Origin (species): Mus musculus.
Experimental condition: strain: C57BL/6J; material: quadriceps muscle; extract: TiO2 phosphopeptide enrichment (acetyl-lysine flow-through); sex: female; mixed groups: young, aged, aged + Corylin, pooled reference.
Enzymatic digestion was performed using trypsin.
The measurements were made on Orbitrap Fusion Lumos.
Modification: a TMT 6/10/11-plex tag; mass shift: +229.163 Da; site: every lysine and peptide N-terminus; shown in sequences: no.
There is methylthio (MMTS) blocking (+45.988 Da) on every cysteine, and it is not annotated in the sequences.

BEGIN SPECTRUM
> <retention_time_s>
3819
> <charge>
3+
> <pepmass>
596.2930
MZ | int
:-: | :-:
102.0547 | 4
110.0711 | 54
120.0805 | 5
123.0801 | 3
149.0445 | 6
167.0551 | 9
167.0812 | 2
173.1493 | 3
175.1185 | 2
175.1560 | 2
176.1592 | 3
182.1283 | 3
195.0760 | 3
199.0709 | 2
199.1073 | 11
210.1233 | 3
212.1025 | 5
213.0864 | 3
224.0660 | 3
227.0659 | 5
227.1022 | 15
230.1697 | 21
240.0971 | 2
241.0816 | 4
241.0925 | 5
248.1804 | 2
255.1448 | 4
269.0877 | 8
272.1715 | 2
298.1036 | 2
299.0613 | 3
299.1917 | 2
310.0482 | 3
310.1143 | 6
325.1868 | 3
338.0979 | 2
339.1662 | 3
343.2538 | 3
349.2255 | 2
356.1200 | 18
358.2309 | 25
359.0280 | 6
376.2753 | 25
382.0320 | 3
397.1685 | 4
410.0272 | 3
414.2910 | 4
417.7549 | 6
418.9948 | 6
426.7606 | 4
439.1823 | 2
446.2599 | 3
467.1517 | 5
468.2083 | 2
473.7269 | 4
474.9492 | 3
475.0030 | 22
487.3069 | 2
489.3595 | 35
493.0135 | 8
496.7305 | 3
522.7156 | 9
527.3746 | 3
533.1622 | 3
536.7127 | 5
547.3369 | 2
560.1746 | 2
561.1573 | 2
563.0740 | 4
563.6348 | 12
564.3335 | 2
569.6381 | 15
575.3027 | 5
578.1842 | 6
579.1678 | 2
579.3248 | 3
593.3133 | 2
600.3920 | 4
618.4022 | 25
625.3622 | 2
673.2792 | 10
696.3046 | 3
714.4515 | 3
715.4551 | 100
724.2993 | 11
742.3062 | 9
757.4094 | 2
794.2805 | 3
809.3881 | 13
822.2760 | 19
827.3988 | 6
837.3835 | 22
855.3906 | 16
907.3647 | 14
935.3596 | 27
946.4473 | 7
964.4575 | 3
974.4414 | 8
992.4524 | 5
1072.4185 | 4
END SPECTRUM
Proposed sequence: S(ph)FECLHPEIK, probability 99%
Theoretical neutral mass: 1785.8601 Da | Error: -1.6 ppm | Bond coverage: 8 of 9 | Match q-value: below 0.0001 | Protein match: Complement factor I (Cfi, Q61129) | Protein positions: 93-102 | Organism: Mus musculus | Residues the ladder does not order: F2-E3
Labelled peaks:
| m/z | ion |
|---|---|
| 102.0547 | E immonium |
| 110.0711 | H immonium |
| 120.0805 | F immonium |
| 199.1073 | internal PE-CO |
| 227.1022 | internal PE |
| 230.1697 | intact tag |
| 349.2255 | y(4)-H2O 2+ |
| 358.2309 | y(4) 2+ |
| 376.2753 | y(1) |
| 397.1685 | b(1) |
| 417.7549 | y(5)-H2O 2+ |
| 426.7606 | y(5) 2+ |
| 446.2599 | b(2)-H3PO4 |
| 489.3595 | y(2) |
| 536.7127 | b(6) 2+ |
| 563.6348 | p-H3PO4 3+ |
| 575.3027 | b(3)-H3PO4 |
| 600.3920 | y(3)-H2O |
| 618.4022 | y(3) |
| 673.2792 | b(3) |
| 715.4551 | y(4) |
| 724.2993 | b(4)-H3PO4 |
| 794.2805 | a(4) |
| 822.2760 | b(4) |
| 837.3835 | b(5)-H3PO4 |
| 907.3647 | a(5) |
| 935.3596 | b(5) |
| 974.4414 | b(6)-H3PO4 |
| 1072.4185 | b(6) |